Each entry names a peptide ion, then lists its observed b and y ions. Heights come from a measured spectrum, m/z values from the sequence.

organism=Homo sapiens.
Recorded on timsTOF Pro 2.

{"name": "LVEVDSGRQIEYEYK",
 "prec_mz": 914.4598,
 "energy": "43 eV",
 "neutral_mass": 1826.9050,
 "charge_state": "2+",
 "data": [[310.176, 79.8, "y2"], [342.202, 100.0, "b3"], [439.219, 36.9, "y3"], [441.271, 65.5, "b4"], [556.298, 15.5, "b5"], [602.282, 71.4, "y4"], [643.330, 13.1, "b6"], [731.325, 11.9, "y5"], [844.409, 57.1, "y6"], [856.452, 13.1, "b8"], [972.467, 34.5, "y7"], [1097.595, 44.0, "b10"], [1128.568, 14.3, "y8"], [1185.590, 13.1, "y9"], [1226.638, 26.2, "b11"], [1272.622, 11.9, "y10"], [1387.649, 15.5, "y11"], [1389.701, 29.8, "b12"], [1518.743, 46.4, "b13"], [1615.760, 14.3, "y13"], [1681.807, 13.1, "b14"]]}

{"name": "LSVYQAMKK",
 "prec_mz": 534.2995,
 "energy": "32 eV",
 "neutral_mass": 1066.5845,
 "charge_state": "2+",
 "data": [[275.208, 63.1, "y2"], [406.248, 100.0, "y3"], [463.255, 35.5, "b4"], [477.285, 84.2, "y4"], [591.314, 29.0, "b5"], [605.344, 34.2, "y5"], [768.407, 50.0, "y6"], [867.476, 14.5, "y7"], [954.508, 67.1, "y8"]]}

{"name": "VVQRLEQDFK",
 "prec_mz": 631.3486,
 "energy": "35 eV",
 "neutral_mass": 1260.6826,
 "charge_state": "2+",
 "data": [[294.181, 84.2, "y2"], [409.208, 100.0, "y3"], [537.267, 11.6, "y4"], [725.430, 52.6, "b6"], [853.489, 29.5, "b7"], [968.516, 95.8, "b8"], [1115.584, 27.4, "b9"]]}

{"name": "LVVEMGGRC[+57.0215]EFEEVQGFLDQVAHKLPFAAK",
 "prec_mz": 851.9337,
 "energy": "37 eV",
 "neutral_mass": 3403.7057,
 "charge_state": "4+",
 "data": [[312.228, 67.9, "b3"], [441.271, 48.2, "b4"], [491.795, 48.2, "y9(2+)"], [533.308, 44.7, "y5"], [566.268, 48.2, "b10(2+)"], [572.311, 23.2, "b5"], [792.948, 58.9, "y14(2+)"], [821.459, 37.5, "y15(2+)"], [885.489, 94.6, "y16(2+)"], [911.546, 100.0, "y8"], [1536.682, 19.6, "b13"]]}

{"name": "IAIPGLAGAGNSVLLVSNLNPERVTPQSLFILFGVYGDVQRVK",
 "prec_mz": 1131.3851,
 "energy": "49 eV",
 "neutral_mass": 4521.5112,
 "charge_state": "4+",
 "data": [[452.287, 59.4, "b5"], [530.341, 42.0, "y4"], [560.809, 75.3, "y10(2+)"], [565.371, 69.6, "b6"], [636.408, 30.4, "b7"], [964.521, 100.0, "y8"], [1133.633, 72.5, "y20(2+)"], [1267.679, 53.6, "y11"], [1538.833, 73.9, "y27(2+)"]]}

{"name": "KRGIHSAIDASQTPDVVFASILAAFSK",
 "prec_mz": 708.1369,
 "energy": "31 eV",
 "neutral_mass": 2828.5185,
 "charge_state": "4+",
 "data": [[234.145, 30.7, "y2"], [381.213, 27.3, "y3"], [418.747, 62.5, "y8(2+)"], [452.250, 55.7, "y4"], [454.266, 48.9, "y9(2+)"], [489.778, 55.7, "b9(2+)"], [523.287, 100.0, "y5"], [577.334, 63.6, "y11(2+)"], [592.368, 22.7, "b5"], [632.841, 63.6, "b12(2+)"], [636.372, 25.0, "y6"], [683.365, 15.9, "b13(2+)"], [684.382, 93.2, "y13(2+)"], [749.456, 11.4, "y7"], [789.405, 36.4, "b15(2+)"], [836.488, 70.5, "y8"], [838.939, 37.5, "b16(2+)"], [888.474, 78.4, "b17(2+)"], [890.978, 23.9, "y17(2+)"], [907.525, 81.8, "y9"], [962.008, 75.0, "b18(2+)"], [978.548, 13.6, "b9"], [1041.042, 75.0, "b20(2+)"], [1049.585, 30.7, "b10"], [1054.593, 11.4, "y10"], [1153.662, 59.1, "y11"]]}

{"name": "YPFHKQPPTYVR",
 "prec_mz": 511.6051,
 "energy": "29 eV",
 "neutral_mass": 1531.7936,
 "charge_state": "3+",
 "data": [[366.706, 69.4, "y6(2+)"], [408.192, 13.9, "b3"], [498.259, 69.4, "b8(2+)"], [538.298, 29.2, "y4"], [563.312, 100.0, "y9(2+)"], [630.314, 36.1, "b10(2+)"], [635.351, 34.7, "y5"], [685.372, 30.6, "y11(2+)"], [732.404, 15.3, "y6"], [860.462, 94.4, "y7"]]}